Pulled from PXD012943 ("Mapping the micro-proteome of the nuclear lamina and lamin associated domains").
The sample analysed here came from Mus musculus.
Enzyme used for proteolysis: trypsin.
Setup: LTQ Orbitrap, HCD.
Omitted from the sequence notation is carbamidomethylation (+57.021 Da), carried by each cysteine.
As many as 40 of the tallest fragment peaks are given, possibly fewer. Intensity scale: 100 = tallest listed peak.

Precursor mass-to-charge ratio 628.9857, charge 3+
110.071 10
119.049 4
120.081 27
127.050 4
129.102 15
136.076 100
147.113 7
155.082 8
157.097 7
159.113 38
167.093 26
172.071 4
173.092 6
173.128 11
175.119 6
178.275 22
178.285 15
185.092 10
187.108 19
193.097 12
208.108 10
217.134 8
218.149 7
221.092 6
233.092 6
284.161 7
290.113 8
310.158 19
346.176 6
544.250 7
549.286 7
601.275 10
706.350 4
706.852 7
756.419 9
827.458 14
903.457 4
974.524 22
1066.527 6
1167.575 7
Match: SVSVTPFTYK[Biotin]TTEAK 75%
Neutral mass: 1883.935 Da
Peak assignments: 136.08 (imm. Y), 159.11 (a2), 120.08 (imm. F), 187.11 (b2), 129.10 (y1-H2O), 218.15 (y2), 549.29 (y5), 1167.58 (y8), 147.11 (y1), 346.18 (int(TPF)), 1066.53 (y7), 903.46 (y6), 706.35 (y10²⁺)